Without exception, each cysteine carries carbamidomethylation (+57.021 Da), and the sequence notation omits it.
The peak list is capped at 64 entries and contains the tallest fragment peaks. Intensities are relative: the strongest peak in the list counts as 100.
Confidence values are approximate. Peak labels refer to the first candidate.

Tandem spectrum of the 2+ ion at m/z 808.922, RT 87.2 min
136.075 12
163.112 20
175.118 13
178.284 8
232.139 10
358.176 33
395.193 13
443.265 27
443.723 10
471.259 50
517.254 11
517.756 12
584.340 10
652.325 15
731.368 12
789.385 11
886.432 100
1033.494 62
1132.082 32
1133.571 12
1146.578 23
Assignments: 175.118 -> y1; 232.139 -> y2; 652.325 -> y5; 789.385 -> y6; 395.193 -> y6^2; 886.432 -> y7; 443.723 -> y7^2; 1033.494 -> y8; 517.254 -> y8^2; 1146.578 -> y9; 358.176 -> b3; 471.259 -> b4; 584.340 -> b5; 443.265 -> a4; 517.756 -> y8^2 isotope
Putative peptide: [Gln->pyro-Glu]-QVFLIFPHFCLGR
How sure: high, 99%
Modified residues: cyclisation to pyroglutamate on the N-terminus
Formula: C79H113N19O16S
Calculated monoisotopic mass: 1615.8333 Da
Backbone bonds with an ion: 8 of 12
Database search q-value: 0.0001
Protein match: ATP-binding cassette sub-family A member 7 (Abca7, Q91V24)
Taxon: Mus musculus
Observed mass: 1615.829 Da
Residues the ladder does not order: Q1-F3, F9-L11

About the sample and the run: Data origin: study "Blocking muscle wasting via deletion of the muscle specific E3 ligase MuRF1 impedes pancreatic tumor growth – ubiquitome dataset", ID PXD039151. The biological material was derived from Mus musculus. The sample: material: tibialis anterior muscle (pooled); extract: diGly (K-ε-GG) ubiquitin remnant peptide enrichment. Peptides were produced with trypsin as the protease. Peptides were fragmented with HCD and the spectra were recorded on Orbitrap Fusion Lumos.